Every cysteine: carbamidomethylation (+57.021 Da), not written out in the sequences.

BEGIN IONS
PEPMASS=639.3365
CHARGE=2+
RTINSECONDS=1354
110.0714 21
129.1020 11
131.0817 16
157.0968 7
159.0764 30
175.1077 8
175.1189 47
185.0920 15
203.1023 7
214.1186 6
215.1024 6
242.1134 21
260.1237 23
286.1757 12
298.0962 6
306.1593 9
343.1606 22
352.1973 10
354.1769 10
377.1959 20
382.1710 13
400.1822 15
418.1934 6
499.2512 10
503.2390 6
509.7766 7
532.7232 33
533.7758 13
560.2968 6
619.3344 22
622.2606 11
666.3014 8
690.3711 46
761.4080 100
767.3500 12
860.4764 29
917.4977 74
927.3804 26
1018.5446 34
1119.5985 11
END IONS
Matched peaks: y(1) 175.1189, y(2) 306.1593, y(3) 377.1959, y(4) 619.3344, y(5) 690.3711, y(6) 761.4080, y(7) 860.4764, y(8) 917.4977, y(9) 1018.5446, y(9)^2 509.7766, y(10) 1119.5985, y(10)^2 560.2968, b(2) 159.0764, b(3) 260.1237, b(5) 418.1934, b(3)-H2O 242.1134, b(4)-H2O 343.1606, b(5)-H2O 400.1822, b(6)-H2O 499.2512, a(2) 131.0817, int(GV-CO) 129.1020, int(GV) 157.0968, int(TT-CO) 175.1077, int(TT-H2O) 185.0920, int(TT) 203.1023
Candidate: SATTGVAAK[+114.0429]AMR (confident, 99%)
Elemental formula: C51H92N18O18S
Calculated mass: 1276.6558 Da
Intensity explained: 75%
Cleavages seen: 10 of 11
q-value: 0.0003
Source protein: UTP--glucose-1-phosphate uridylyltransferase (A0A0F7SP94)
Position in protein: 26-37
Observed mass: 1276.658 Da
Stretches of unproven order: S1-A2

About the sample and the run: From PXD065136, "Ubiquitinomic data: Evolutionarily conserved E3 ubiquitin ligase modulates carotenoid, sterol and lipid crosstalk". Taxonomy: Phaffia rhodozyma. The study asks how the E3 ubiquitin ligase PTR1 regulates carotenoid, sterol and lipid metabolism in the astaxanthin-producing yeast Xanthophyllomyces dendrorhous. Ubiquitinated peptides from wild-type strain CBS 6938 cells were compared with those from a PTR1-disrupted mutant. Sample conditions: strain: CBS 6938; material: cells; time: 12 h culture; extract: K-ε-GG ubiquitin remnant peptide enrichment. The peptides come from proteins digested with trypsin. Setup: Q Exactive HF-X, HCD.